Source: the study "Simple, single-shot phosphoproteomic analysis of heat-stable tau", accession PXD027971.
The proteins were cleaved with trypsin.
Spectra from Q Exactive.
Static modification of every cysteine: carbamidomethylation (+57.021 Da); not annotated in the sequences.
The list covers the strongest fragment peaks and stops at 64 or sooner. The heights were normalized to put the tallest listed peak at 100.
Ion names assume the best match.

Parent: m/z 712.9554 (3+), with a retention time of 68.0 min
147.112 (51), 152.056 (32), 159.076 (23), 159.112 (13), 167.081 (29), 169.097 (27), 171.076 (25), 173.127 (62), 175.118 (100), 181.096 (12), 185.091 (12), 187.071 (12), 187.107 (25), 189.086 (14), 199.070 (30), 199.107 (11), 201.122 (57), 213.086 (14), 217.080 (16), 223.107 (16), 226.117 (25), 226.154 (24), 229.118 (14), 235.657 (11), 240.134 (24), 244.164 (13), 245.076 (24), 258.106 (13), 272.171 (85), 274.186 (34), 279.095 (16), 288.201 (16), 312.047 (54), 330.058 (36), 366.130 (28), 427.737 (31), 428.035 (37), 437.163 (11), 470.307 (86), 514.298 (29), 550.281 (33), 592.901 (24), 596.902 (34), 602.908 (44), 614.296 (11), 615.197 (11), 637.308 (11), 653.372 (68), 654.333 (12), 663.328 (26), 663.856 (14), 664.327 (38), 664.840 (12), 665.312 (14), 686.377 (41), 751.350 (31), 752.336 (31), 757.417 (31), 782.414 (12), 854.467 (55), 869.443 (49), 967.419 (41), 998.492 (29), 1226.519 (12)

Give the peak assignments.
175.12 → y1
274.19 → y2
470.31 → y4
235.66 → y4^2+
637.31 → y5
751.35 → y6
967.42 → y8
159.08 → b2
437.16 → b4
653.37 → y6-H3PO4
782.41 → y7-H3PO4
869.44 → y8-H3PO4
998.49 → y9-H3PO4
366.13 → SYD internal

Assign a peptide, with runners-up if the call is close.
ASYDSVEDSSESENS(ph)PVVR
Posterior probability: 99%

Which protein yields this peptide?
Protein piccolo (Pclo, Q9JKS6, Rattus norvegicus), residues 1455 to 1473.